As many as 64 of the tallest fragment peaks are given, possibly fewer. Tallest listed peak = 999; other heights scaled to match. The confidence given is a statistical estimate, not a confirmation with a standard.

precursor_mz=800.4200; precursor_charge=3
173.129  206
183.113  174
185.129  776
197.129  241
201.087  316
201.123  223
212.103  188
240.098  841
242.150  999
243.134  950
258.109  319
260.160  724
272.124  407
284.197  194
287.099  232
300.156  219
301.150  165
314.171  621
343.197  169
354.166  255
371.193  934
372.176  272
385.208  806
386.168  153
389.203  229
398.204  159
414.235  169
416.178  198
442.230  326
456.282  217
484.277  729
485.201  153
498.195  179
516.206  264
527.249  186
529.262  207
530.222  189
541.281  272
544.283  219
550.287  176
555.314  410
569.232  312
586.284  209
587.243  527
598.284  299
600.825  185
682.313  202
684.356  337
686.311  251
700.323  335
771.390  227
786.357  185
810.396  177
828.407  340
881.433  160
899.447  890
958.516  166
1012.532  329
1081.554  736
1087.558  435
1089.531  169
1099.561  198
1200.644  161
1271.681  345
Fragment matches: 260.16 -> y_2, 389.20 -> y_3, 185.13 -> b_2, 314.17 -> b_3, 385.21 -> b_4, 484.28 -> b_5, 555.31 -> b_6, 684.36 -> b_7, 771.39 -> b_8, 828.41 -> b_9, 899.45 -> b_10, 1012.53 -> b_11, 1099.56 -> b_12, 242.15 -> y_2-H2O, 243.13 -> y_2-NH3, 371.19 -> y_3-H2O, 372.18 -> y_3-NH3, 810.40 -> b_9-H2O, 881.43 -> b_10-H2O, 1081.55 -> b_12-H2O, 456.28 -> a_5, 173.13 -> int. IS-CO, 183.11 -> int. IS-H2O, 201.09 -> int. AE, 201.12 -> int. IS, 240.10 -> int. EQ-H2O, 258.11 -> int. EQ, 272.12 -> int. AEA, 287.10 -> int. GGGD, 300.16 -> int. EAV, 301.15 -> int. SAAA, 442.23 -> int. AIEQ
Assignment: IAEAVAESGAISIVGGGDSAAAIEQL 99%
PTMs: none
Precursor mass error: +6.4 ppm
Intensity explained: 66%
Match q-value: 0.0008
Protein: Phosphoglycerate kinase (pgk, L7VTZ3)
Location: 338-363
Species: Thermoclostridium stercorarium
Neutral mass: 2398.238 Da

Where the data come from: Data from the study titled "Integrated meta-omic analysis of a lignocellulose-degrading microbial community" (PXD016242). The enzyme used for digestion was trypsin. Fragmentation: HCD; instrument: Q Exactive.